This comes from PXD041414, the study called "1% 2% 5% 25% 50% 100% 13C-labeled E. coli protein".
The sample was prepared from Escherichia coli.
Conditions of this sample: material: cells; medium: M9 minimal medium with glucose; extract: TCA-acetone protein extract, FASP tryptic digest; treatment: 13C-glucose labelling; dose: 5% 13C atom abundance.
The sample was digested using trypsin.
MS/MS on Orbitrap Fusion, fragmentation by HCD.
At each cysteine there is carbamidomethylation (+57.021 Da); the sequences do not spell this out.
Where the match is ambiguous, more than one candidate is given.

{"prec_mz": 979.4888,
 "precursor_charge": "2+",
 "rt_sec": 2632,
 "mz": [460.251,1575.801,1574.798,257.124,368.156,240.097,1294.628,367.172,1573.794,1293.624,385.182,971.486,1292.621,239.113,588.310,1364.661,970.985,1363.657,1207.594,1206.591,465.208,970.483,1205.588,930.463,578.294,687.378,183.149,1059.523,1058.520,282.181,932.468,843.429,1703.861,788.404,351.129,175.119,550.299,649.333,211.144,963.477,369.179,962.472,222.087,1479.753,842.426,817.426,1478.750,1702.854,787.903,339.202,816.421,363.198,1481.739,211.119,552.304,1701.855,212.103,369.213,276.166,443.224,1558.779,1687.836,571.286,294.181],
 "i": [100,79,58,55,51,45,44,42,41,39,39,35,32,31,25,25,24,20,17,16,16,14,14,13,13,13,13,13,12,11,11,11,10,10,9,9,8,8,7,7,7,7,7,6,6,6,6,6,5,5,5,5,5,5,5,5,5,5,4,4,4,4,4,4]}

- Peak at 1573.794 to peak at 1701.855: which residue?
  The interval measures 128.061 and matches glutamine (Q), residue mass 128.059.

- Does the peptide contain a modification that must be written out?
  None.

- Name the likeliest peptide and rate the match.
  - QQQPLASFQNEVQPSTR [0.99]

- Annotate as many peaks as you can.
    175.119 y1
  276.166 y2
  363.198 y3
  460.251 y4
  588.310 y5
  687.378 y6
  816.421 y7
  930.463 y8
  1058.520 y9
  1205.588 y10
  1292.621 y11
  1363.657 y12
  1573.794 y14
  1701.855 y15
  257.124 b2
  385.182 b3
  443.224 y4-17
  571.286 y5-17
  842.426 y15-18^2
  239.113 b2-18
  240.097 b2-17
  367.172 b3-18
  368.156 b3-17
  465.208 b4-17
  578.294 b5-17
  649.333 b6-17
  970.483 precursor-18^2
  183.149 int(PL-28)
  211.144 int(PL)
  282.181 int(PLA)
  339.202 int(QPL)
  369.213 int(PLAS)
  970.985 precursor-18^2 M+1
  971.486 precursor-18^2 M+2
  1059.523 y9 M+1
  1206.591 y10 M+1
  1207.594 y10 M+2
  1293.624 y11 M+1
  1294.628 y11 M+2
  1364.661 y12 M+1
  1574.798 y14 M+1
  1575.801 y14 M+2
  1702.854 y15 M+1
  1703.861 y15 M+2

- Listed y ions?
  y1, y2, y3, y4, y5, y6, y7, y8, y9, y10, y11, y12, y14 and y15.

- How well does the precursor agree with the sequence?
  Taking 979.4900 as the calculated m/z, the error equals -1.2 ppm.

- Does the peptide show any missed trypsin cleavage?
  Missed sites: 0.